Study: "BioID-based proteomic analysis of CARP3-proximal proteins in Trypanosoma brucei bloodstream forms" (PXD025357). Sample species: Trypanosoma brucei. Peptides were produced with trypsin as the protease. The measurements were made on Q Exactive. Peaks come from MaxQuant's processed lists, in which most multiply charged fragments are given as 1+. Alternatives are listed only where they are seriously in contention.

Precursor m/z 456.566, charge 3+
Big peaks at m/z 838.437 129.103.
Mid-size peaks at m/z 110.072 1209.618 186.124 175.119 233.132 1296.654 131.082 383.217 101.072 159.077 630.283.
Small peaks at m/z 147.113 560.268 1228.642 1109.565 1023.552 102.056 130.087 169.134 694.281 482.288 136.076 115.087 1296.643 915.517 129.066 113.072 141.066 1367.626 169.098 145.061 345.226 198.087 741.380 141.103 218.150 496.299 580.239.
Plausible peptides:
1) ASGEGKPC[+57.0215]VHVAR: secure
Mods: carbamidomethylation on C8; Formula: C56H94N20O18S; Calculated monoisotopic mass: 1366.6776 Da; Backbone bonds with an ion: 8 of 12; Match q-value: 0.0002; Species: Trypanosoma brucei; Precursor neutral mass: 1366.676 Da
Peaks accounted for: 175.119 is y1; 345.226 is y3; 482.288 is y4; 741.380 is y6; 838.437 is y7; 1023.552 is y9; 1209.618 is y11; 1296.643 is y12; 159.077 is b2; 233.132 is y4-NH3^2; 141.066 is b2-H2O; 198.087 is b3-H2O; 131.082 is a2; 145.061 is int(SG); 186.124 is int(GK); 102.056 is immonium E; 110.072 is immonium H